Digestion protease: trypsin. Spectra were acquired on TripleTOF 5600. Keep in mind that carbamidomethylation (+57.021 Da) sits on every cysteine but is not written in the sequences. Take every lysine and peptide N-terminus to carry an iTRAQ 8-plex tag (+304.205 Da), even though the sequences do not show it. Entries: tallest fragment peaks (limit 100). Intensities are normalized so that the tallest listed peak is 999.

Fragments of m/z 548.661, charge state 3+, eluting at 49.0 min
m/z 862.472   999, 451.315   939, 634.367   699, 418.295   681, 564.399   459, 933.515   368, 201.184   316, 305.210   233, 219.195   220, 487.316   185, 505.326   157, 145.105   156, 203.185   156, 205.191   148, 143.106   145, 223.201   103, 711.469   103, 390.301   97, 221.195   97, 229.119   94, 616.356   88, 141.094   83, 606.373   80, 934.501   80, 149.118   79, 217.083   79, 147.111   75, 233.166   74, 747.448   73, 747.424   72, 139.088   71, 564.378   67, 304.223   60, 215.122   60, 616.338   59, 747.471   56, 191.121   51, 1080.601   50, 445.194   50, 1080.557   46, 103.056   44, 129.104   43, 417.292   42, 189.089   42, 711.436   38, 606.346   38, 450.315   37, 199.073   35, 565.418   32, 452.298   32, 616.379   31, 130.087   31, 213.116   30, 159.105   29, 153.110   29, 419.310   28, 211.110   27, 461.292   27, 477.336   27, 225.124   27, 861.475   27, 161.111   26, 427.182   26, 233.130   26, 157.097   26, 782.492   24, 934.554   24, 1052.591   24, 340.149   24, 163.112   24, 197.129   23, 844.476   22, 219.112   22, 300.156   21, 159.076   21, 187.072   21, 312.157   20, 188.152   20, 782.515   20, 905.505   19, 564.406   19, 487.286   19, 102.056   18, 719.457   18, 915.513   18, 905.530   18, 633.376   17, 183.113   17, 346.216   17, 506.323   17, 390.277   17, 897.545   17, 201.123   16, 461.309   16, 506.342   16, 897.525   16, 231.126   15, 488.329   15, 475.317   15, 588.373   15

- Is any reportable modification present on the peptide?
  Modifications to report: none.

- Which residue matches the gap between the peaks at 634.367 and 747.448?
  With a residue mass of 113.084, leucine or isoleucine (L/I) matches the gap of 113.081.

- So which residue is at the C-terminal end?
  Lysine, K.

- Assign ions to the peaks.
  159.076 is int DA-CO, 187.072 is int DA, 201.123 is int LD-CO, 219.112 is int AF, 229.119 is int LD, 300.156 is int LDA, 305.210 is tag ion, 390.301 is a1, 418.295 is b1, 445.194 is int SELD, 451.315 is y1, 477.336 is a2, 487.316 is b2-H2O, 505.326 is b2, 564.406 is y2, 606.373 is a3, 616.356 is b3-H2O, 634.367 is b3, 711.469 is y3, 719.457 is a4, 747.448 is b4, 782.515 is y4, 844.476 is b5-H2O, 862.472 is b5, 897.525 is y5, 915.513 is b6-H2O, 933.515 is b6, 1052.591 is a7, 1080.601 is b7

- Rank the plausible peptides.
  ISELDAFLK [0.99]